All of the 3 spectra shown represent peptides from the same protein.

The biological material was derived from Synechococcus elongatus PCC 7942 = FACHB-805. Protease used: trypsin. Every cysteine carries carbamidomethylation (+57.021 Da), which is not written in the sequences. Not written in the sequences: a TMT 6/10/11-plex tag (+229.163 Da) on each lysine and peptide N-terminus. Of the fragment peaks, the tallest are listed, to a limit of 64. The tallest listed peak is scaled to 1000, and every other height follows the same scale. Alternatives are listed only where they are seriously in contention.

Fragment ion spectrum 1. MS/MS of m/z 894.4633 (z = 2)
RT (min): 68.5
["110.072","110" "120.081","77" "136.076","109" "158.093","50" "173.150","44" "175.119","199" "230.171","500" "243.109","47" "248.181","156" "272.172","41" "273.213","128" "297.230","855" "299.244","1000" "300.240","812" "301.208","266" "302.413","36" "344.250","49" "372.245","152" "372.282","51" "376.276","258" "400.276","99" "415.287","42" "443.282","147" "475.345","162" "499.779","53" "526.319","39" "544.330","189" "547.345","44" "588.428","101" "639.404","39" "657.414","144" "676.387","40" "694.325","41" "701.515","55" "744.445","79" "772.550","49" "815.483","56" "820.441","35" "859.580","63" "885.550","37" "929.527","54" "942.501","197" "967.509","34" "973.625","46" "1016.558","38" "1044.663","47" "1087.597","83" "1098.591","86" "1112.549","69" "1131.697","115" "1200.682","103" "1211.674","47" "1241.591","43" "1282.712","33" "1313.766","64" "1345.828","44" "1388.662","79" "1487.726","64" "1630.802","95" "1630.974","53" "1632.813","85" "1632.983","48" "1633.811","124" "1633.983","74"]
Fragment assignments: 120.081 [imm. F], 158.093 [y1-NH3], 175.119 [y1], 230.171 [whole tag], 273.213 [a1], 301.208 [b1], 372.282 [a2], 400.276 [b2], 547.345 [b3], 676.387 [b4], 820.441 [b6], 967.509 [b7], 1112.549 [y10], 1241.591 [y11], 1388.662 [y12], 1487.726 [y13]
Proposed peptides:
  AVFEGSFVNASQFR [99%]
Probably co-isolated: AAATISANSALIVK (2+, m/z 894.55): 372.245 [b2], 376.276 [y1], 443.282 [b3], 475.345 [y2], 544.330 [b4], 588.428 [y3], 657.414 [b5], 701.515 [y4], 744.445 [b6], 772.550 [y5], 815.483 [b7], 859.580 [y6], 929.527 [b8], 973.625 [y7], 1016.558 [b9], 1044.663 [y8], 1087.597 [b10], 1131.697 [y9], 1200.682 [b11], 1313.766 [b12], 1345.828 [y11]

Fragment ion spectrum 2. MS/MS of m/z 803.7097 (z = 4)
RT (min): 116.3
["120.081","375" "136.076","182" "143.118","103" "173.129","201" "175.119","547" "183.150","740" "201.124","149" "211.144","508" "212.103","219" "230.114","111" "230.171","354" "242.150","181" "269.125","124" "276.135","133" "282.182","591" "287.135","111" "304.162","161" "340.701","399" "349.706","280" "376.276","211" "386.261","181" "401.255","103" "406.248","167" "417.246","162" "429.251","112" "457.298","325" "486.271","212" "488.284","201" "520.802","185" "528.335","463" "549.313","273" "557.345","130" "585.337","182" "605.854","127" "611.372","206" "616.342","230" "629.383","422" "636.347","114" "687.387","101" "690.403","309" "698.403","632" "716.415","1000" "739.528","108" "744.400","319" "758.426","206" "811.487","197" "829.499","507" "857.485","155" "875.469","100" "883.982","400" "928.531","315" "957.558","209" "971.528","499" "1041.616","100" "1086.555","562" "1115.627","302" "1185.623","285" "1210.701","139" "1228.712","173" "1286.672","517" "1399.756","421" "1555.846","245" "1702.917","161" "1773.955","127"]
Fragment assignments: 120.081 [imm. F], 173.129 [internal SL-CO], 175.119 [y1], 183.150 [internal IP-CO], 201.124 [internal SL], 211.144 [internal IP], 212.103 [internal QT-H2O], 230.114 [internal QT], 230.171 [whole tag], 242.150 [internal LQ], 276.135 [internal AFG], 282.182 [internal PIA], 287.135 [y2-NH3], 304.162 [y2], 386.261 [b2], 417.246 [y3], 429.251 [y7++], 457.298 [b3], 486.271 [y8++], 488.284 [y4], 528.335 [b4], 585.337 [internal PIAFGV], 611.372 [b5-H2O], 616.342 [y5], 629.383 [b5], 698.403 [b6-H2O], 716.415 [b6], 744.400 [y6], 811.487 [b7-H2O], 829.499 [b7], 857.485 [y7], 957.558 [b8], 971.528 [y8], 1086.555 [y9], 1115.627 [b10], 1185.623 [y10], 1210.701 [b11-H2O], 1228.712 [b11], 1286.672 [y11], 1399.756 [y12], 1555.846 [y14], 1702.917 [y15], 1773.955 [y16]
Proposed peptides:
  GVAATSLQTGIPIAFGVLTVDNLQQALER [90%]
Probably co-isolated: SLEQALGILGLQLPSAQSLVPPVNLEPLRDYGQLR (5+, m/z 803.66): 636.347 [y5], 687.387 [b4], 758.426 [b5], 928.531 [b7], 1041.616 [b8]

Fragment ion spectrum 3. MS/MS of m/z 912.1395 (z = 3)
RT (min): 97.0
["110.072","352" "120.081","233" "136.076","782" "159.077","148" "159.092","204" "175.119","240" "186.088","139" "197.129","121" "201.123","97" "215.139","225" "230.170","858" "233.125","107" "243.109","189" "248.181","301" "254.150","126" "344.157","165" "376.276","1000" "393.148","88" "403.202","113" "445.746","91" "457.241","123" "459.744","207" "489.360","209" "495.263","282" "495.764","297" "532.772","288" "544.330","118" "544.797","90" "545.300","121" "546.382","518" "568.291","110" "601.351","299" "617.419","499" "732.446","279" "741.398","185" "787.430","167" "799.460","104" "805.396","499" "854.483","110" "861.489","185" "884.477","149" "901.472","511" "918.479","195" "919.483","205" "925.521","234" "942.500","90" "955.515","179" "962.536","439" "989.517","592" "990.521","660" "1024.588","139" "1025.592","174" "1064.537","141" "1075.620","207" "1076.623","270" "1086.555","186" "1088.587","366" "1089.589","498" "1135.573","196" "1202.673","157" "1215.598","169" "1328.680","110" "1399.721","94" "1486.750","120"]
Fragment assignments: 110.072 [imm. H], 136.076 [imm. Y], 159.092 [imm. W], 175.119 [y1], 230.170 [whole tag], 403.202 [internal MASL], 544.330 [b3], 601.351 [b4], 787.430 [b5], 884.477 [y7], 901.472 [b6], 955.515 [y8], 1064.537 [b7], 1086.555 [y9], 1135.573 [b8], 1215.598 [y10], 1328.680 [y11], 1399.721 [y12], 1486.750 [y13]
Proposed peptides:
  SNLGWNYALSALEMASLMHQIR [99%]
Probably co-isolated: AM[Oxidation]LEDIAVLTGGQLITEDAGLK (3+, m/z 911.51): 376.276 [y1], 489.360 [y2], 546.382 [y3], 617.419 [y4], 732.446 [y5], 805.396 [b5], 861.489 [y6], 918.479 [b6], 962.536 [y7], 989.517 [b7], 1075.620 [y8], 1088.587 [b8]

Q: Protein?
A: 6,7-dimethyl-8-ribityllumazine synthase (ribH, Q31KZ5).

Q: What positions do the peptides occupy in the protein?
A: AVFEGSFVNASQFR (2-15), GVAATSLQTGIPIAFGVLTVDNLQQALER (104-132), SNLGWNYALSALEMASLMHQIR (137-158).

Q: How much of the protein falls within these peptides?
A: 65/181 residues (36%).